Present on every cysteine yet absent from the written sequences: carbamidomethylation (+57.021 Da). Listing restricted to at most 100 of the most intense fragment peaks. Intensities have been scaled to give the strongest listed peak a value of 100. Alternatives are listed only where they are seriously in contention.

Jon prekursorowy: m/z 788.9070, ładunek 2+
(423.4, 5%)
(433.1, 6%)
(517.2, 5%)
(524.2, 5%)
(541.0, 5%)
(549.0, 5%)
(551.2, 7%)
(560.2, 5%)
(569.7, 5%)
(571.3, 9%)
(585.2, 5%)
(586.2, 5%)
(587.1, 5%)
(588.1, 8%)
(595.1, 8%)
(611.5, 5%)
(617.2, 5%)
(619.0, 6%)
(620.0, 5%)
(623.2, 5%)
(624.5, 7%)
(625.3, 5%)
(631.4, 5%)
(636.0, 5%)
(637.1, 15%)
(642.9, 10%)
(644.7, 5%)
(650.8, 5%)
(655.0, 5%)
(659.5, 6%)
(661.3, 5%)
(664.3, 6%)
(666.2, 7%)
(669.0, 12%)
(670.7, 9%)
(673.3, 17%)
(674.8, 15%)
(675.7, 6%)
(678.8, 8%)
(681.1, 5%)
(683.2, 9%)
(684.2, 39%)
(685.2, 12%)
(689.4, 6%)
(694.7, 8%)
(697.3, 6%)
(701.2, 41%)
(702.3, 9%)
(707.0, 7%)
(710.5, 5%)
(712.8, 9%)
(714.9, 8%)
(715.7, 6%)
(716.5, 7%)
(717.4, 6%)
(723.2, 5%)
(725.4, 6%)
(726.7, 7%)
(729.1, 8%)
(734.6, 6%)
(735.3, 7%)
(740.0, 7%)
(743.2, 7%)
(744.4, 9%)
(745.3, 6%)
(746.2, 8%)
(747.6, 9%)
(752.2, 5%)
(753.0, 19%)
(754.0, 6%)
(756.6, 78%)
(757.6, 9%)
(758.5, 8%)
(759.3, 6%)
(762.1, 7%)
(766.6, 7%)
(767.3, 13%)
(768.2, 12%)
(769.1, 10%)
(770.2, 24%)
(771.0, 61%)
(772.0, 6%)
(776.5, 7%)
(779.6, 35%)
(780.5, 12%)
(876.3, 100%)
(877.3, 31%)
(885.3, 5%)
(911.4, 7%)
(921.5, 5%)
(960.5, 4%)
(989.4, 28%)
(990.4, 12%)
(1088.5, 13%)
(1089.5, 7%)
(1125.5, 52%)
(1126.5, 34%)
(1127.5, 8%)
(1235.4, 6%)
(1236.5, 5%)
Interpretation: GGNLM[Oxidation]VLPLDQM[Dioxidation]LK
Estimated confidence: 90%
Modifications: oxidation on M5 and dioxidation on M12 | Chemical formula: C67H117N17O22S2 | Monoisotopic mass: 1575.8001 Da | Explained intensity: 34% | Bonds covered: 6 of 13 | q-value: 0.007 | Protein match: Protein HflK (hflK, P0ABC8) | Protein positions: 347-360 | Taxon: Escherichia coli | Precursor neutral mass: 1575.799 Da | Stretches of unproven order: G1-N3, L4-M5, P8-L9, Q11-K14
Peak labels:
m/z 551.2: y(4)
m/z 560.2: a(6)
m/z 571.3: b(6)-NH3
m/z 588.1: b(6)
m/z 666.2: y(5)
m/z 673.3: a(7)
m/z 674.8: y(11)^2+
m/z 684.2: b(7)-NH3
m/z 685.2: b(7)-NH3 isotope
m/z 701.2: b(7)
m/z 702.3: b(7) isotope
m/z 779.6: prec-H2O^2+
m/z 876.3: y(7)
m/z 877.3: y(7) isotope
m/z 911.4: b(9)
m/z 989.4: y(8)
m/z 990.4: y(8) isotope
m/z 1088.5: y(9)
m/z 1089.5: y(9) isotope

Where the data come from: Sample origin: Escherichia coli. Experimental condition: method: C18 nanoLC, Orbitrap Fusion Lumos, positive mode, DDA CID. The enzyme used for digestion was trypsin. Spectra were acquired by CID fragmentation. Fragment m/z values are accurate only to about 0.5.